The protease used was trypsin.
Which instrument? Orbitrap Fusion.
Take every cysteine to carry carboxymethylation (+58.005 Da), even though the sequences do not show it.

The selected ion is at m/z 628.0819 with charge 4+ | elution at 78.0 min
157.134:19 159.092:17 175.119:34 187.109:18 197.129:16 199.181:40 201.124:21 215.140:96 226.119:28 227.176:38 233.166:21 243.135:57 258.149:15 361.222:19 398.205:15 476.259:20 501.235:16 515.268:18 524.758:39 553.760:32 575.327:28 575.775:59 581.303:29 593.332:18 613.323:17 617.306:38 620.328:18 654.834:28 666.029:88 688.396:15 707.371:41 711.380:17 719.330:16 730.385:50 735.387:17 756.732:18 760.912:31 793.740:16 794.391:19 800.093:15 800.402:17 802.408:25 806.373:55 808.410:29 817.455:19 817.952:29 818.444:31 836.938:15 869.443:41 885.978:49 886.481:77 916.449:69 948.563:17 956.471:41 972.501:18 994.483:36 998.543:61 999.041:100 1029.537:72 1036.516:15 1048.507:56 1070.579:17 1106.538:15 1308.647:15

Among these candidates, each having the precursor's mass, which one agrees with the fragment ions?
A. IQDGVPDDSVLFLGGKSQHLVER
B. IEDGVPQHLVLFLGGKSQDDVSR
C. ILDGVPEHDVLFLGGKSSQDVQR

B.

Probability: 0.99
Ions assigned: 175.12 [y1], 215.14 [a2], 243.14 [b2], 361.22 [y3], 524.76 [y10++], 581.30 [y11++], 654.83 [y12++], 666.03 [y18+++], 711.38 [y13++], 719.33 [y6], 760.91 [y14++], 806.37 [y7], 817.46 [y15++], 817.95 [y15++ iso1], 885.98 [y16++], 886.48 [y16++ iso1], 916.45 [y8-H2O], 998.54 [y18++], 999.04 [y18++ iso1], 1048.51 [y10], 1070.58 [b10-H2O], 1308.65 [y12]